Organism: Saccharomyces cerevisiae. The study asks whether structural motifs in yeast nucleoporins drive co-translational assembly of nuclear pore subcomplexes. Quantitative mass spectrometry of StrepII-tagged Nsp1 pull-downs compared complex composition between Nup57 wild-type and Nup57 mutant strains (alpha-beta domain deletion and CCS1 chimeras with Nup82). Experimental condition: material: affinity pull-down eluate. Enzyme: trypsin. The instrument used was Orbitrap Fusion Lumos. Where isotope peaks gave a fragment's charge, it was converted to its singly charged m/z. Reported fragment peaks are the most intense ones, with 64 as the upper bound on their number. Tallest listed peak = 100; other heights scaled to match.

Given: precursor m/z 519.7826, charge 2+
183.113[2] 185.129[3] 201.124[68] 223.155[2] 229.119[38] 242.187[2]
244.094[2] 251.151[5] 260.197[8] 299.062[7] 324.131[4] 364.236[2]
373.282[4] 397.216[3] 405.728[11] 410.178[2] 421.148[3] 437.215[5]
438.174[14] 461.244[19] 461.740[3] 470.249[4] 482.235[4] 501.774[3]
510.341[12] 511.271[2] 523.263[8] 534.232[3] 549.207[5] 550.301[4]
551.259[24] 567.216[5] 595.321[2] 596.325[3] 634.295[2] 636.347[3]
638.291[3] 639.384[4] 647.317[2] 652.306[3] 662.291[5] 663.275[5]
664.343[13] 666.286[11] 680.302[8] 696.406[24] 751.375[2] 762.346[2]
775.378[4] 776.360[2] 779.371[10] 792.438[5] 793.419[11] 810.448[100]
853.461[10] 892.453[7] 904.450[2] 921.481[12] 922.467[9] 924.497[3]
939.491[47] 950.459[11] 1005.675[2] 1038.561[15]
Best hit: VENGEHIIK
Assignment confidence: 99%
Modifications: none; Molecular formula: C45H75N13O15; Error: +0.1 ppm; Bonds covered: 8 of 8; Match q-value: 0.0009; Species: Saccharomyces cerevisiae; Cleavage: one end was not made by the enzyme
Peak annotations:
183.113[2](unknown) 185.129[3](unknown) 201.124[68](a2) 223.155[2](HI-CO internal) 229.119[38](b2) 242.187[2](y2-H2O)
244.094[2](EN internal) 251.151[5](HI internal) 260.197[8](y2) 299.062[7](unknown) 324.131[4](GEH internal) 364.236[2](HII internal)
373.282[4](y3) 397.216[3](y7-NH3++) 405.728[11](y7++) 410.178[2](unknown) 421.148[3](unknown) 437.215[5](GEHI internal)
438.174[14](NGEH internal) 461.244[19](y8-H2O++) 461.740[3](y8-NH3++) 470.249[4](y8++) 482.235[4](unknown) 501.774[3](unknown)
510.341[12](y4) 511.271[2](p-NH3++) 523.263[8](unknown) 534.232[3](unknown) 549.207[5](unknown) 550.301[4](unknown)
551.259[24](unknown) 567.216[5](unknown) 595.321[2](unknown) 596.325[3](unknown) 634.295[2](unknown) 636.347[3](unknown)
638.291[3](a6) 639.384[4](y5) 647.317[2](unknown) 652.306[3](unknown) 662.291[5](unknown) 663.275[5](unknown)
664.343[13](unknown) 666.286[11](b6) 680.302[8](unknown) 696.406[24](y6) 751.375[2](a7) 762.346[2](b7-NH3)
775.378[4](unknown) 776.360[2](unknown) 779.371[10](b7) 792.438[5](y7-H2O) 793.419[11](y7-NH3) 810.448[100](y7)
853.461[10](unknown) 892.453[7](b8) 904.450[2](unknown) 921.481[12](y8-H2O) 922.467[9](y8-NH3) 924.497[3](unknown)
939.491[47](y8) 950.459[11](unknown) 1005.675[2](unknown) 1038.561[15](p)